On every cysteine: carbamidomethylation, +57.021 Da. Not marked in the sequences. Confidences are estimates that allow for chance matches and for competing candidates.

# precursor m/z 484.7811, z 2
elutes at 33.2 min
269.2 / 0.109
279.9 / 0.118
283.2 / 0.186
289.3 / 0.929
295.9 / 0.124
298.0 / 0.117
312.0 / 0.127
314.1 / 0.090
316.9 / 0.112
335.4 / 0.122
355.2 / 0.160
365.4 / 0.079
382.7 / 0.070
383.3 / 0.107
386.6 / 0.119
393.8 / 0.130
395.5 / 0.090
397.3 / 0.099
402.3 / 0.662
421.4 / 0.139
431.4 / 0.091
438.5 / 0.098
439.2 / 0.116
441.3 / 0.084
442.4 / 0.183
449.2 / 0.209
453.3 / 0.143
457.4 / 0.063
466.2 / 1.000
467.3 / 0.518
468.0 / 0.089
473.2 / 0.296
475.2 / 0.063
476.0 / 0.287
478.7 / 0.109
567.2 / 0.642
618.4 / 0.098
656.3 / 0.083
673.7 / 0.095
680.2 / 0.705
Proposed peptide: [Gln->pyro-Glu]-QALSLAINR (0.98)
Mods: cyclisation to pyroglutamate on the N-terminus
Monoisotopic mass: 967.5451 Da
Mass error: +2.6 ppm
Explained intensity: 43%
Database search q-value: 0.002
Organism: Lactiplantibacillus plantarum
Observed mass: 967.548 Da
Stretches of unproven order: Q1-A2, L3-S4, N8-R9
Annotation: {"y2": 289.3, "b7": 680.2, "y3": 402.3, "b6": 567.2, "y4": 473.2, "parent-H2O++": 476.0, "y7++": 393.8, "b4": 383.3}

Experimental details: Source species: Lactiplantibacillus plantarum WCFS1. Sample details: strain: WCFS1; material: culture supernatant proteins; medium: chemically defined medium; extract: TCA precipitation, SDS-PAGE gel slices; genotype: lgt deletion mutant; fraction: gel slice 2. The digestion used trypsin. Tandem mass spectra were obtained on LTQ Orbitrap by means of CID fragmentation. Expect fragment mass errors of up to 0.5 m/z.